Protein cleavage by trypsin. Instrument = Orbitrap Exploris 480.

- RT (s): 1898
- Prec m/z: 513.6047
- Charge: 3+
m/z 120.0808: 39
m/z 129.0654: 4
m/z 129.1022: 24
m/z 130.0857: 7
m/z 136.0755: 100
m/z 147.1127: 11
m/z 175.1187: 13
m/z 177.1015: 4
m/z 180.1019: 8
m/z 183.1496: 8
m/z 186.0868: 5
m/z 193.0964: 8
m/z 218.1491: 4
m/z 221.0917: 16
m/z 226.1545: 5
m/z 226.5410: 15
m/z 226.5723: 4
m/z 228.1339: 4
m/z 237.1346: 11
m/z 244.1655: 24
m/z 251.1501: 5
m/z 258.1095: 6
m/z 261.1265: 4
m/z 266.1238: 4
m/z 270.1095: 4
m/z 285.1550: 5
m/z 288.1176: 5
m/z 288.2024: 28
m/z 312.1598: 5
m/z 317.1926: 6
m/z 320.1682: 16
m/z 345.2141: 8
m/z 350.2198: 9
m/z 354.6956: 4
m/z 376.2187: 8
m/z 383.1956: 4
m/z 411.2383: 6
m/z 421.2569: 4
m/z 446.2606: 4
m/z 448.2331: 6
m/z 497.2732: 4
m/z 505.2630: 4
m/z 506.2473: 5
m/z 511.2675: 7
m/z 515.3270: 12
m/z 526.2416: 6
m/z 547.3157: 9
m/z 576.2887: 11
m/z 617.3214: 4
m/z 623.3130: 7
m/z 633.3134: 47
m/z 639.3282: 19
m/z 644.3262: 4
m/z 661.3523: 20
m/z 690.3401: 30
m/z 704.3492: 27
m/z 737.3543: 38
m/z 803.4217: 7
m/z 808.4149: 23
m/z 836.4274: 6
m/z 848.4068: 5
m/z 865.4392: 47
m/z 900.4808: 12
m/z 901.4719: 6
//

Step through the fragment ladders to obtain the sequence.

Neutral precursor mass: 1537.792 Da, from m/z 513.6047 at charge 3+.

Series: y; read from: C-terminus; start: water plus a proton (19.018):
y1 147.1127: +128.0949 = K
y2 218.1491: +71.0364 = A
y4 376.2187: +158.0696 = possibly A + S, or G + T (order not shown)
y5 505.2630: +129.0443 = E
y6 576.2887: +71.0257 = A
y7 633.3134: +57.0247 = G
y8 690.3401: +57.0267 = G
y9 803.4217: +113.0816 = L/I
y10 900.4808: +97.0591 = P
Subtracting the last y ion from MH+: 638.32 = a gap (residues unknown)

b ladder (N-terminus first), start = proton (1.007):
b2 261.1265: +260.1192 = possibly L/I + M(+15.99), or P + Y (order not shown)
b4 511.2675: +250.1410 = possibly H + L/I (order not shown)
b5 639.3282: +128.0607 = Q

So far the sequence reads [260.1192][250.1410]QPLGGAE[158.0696]AK, with masses in place of the unread parts. Each L may be isoleucine.

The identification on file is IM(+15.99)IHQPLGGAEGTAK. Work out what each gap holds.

IM(+15.99) accounts for the 260.1192 gap (calc. 260.119).
IH accounts for the 250.1410 gap (calc. 250.143).
GT accounts for the 158.0696 gap (calc. 158.069).
Its calculated mass is 1537.792 Da, and the precursor gives 1537.792.

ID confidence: almost certain
Fragment assignments:
633.3134 → y7+
690.3401 → y8+
704.3492 → y14-H2O++
129.1022 → y1-H2O+
639.3282 → b5+
320.1682 → b5++
900.4808 → y10+
147.1127 → y1+
576.2887 → y6+
180.1019 → y4-NH3++
376.2187 → y4+
511.2675 → b4+
803.4217 → y9+
130.0857 → y1-NH3+
526.2416 → int. M(+15.99)IHQ
258.1095 → int. GAE
186.0868 → int. GGA
288.1176 → int. EGT
505.2630 → y5+
228.1339 → int. LGG
270.1095 → int. EGT-H2O
261.1265 → b2+
218.1491 → y2+